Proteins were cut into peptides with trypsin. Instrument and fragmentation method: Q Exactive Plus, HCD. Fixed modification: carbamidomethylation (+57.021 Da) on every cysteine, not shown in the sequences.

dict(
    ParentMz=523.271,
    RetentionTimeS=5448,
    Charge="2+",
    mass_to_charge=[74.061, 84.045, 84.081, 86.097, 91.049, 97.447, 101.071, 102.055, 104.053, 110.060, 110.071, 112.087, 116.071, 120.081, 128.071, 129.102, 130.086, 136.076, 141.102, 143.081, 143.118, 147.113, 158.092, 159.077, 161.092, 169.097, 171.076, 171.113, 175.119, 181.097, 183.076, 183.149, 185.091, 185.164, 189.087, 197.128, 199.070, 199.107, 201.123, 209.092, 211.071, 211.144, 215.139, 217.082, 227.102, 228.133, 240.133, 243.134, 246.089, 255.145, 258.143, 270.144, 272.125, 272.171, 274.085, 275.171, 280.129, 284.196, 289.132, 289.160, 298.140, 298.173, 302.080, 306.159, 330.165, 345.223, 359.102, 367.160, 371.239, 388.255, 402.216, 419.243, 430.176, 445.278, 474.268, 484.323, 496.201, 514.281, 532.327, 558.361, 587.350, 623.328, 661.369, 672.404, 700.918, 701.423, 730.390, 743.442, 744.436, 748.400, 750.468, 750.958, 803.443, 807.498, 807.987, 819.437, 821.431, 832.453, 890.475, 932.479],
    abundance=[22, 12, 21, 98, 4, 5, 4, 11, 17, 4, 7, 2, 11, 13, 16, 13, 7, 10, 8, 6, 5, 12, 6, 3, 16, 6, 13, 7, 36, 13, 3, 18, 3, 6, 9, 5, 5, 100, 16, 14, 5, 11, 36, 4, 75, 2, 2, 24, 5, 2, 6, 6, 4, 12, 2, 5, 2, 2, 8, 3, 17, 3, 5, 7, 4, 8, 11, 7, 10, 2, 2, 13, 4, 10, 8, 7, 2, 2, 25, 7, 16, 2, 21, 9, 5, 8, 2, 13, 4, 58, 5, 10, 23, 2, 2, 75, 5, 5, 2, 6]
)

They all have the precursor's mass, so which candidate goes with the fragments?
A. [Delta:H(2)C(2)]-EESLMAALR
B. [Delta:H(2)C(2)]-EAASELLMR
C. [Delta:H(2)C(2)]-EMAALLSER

The answer is B.

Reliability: fairly confident
Peaks accounted for: 175.12 y1 +R | 306.16 y2 +M | 419.24 y3 +L | 532.33 y4 +L | 661.37 y5 +E | 748.40 y6 +S | 819.44 y7 +A | 890.48 y8 +A | 227.10 b2 +[Delta:H(2)C(2)]-EA | 298.14 b3 +A | 158.09 y1-NH3 | 289.13 y2-NH3 | 402.22 y3-NH3 | 730.39 y6-H2O | 209.09 b2-H2O | 280.13 b3-H2O | 367.16 b4-H2O | 496.20 b5-H2O | 128.07 a1 | 199.11 a2 | 270.14 a3 | 143.08 int AA | 159.08 int AS | 189.09 int SE-CO | 199.07 int SE-H2O | 215.14 int EL-CO | 217.08 int SE | 243.13 int EL | 330.17 int SEL | 84.05 Imm-E-H2O | 86.10 Imm-L/I | 102.06 Imm-E | 104.05 Imm-M | 112.09 Imm-R-NH3